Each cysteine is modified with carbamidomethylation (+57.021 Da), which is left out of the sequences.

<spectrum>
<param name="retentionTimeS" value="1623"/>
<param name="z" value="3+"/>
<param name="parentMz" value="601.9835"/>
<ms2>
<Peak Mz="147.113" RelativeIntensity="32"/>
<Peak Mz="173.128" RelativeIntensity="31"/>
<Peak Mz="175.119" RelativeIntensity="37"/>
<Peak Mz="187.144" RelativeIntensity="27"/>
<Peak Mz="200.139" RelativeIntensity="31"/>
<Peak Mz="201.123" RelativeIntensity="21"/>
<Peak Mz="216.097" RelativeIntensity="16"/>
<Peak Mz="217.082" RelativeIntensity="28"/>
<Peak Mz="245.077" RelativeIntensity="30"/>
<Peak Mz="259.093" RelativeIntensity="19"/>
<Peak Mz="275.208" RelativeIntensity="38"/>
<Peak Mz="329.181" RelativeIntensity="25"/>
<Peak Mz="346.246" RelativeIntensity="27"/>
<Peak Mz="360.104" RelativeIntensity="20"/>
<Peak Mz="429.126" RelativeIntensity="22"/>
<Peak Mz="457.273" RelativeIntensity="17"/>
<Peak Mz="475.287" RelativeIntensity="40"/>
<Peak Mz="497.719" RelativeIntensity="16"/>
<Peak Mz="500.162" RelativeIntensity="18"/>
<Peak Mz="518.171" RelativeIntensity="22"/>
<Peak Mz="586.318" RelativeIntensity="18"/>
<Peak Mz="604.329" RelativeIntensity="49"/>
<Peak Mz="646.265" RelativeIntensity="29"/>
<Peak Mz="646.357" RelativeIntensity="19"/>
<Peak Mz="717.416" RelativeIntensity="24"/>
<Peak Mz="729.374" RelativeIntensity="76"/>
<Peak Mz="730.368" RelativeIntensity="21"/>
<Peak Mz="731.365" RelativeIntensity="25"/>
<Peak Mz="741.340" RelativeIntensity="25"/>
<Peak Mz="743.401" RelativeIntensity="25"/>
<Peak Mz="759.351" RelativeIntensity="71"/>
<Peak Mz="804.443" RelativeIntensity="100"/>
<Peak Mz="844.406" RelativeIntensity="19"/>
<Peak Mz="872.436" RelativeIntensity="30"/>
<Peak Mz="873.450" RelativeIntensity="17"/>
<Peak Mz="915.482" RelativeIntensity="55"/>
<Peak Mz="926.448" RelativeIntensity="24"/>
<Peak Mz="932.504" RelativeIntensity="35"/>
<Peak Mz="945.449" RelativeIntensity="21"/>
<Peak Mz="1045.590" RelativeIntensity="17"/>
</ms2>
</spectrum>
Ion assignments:
mz,ion
147.113,y1
275.208,y2
346.246,y3
475.287,y4
604.329,y5
717.416,y6
804.443,y7
932.504,y8
1045.590,y9
759.351,b7
872.436,b8
457.273,y4-H2O
586.318,y5-H2O
915.482,y8-NH3
741.340,b7-H2O
173.128,int. SL-CO
200.139,int. AK
201.123,int. SL
216.097,int. QS
217.082,int. DE-CO
245.077,int. DE
259.093,int. EE
329.181,int. LQS
360.104,int. DED
Interpretation: LKDEDSALQSLEEAKK
Match probability: 0.99
Modifications: none | Mass error: +1.4 ppm | Intensity explained: 66% | Backbone bonds with an ion: 9 of 15 | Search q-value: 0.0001 | Organism: Madurella mycetomatis | Measured neutral mass: 1802.929 Da

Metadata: The sample material stems from Madurella mycetomatis. Sample details: strain: MM55; material: mycelia; treatment: iron limitation; time: 7 days; medium: iron-deplete yeast nitrogen base with glucose and glutamine, pH 6.5; extract: SDS lysate, FASP tryptic digest. The peptides result from digestion with trypsin. Tandem mass spectra were obtained on Q Exactive by means of HCD fragmentation.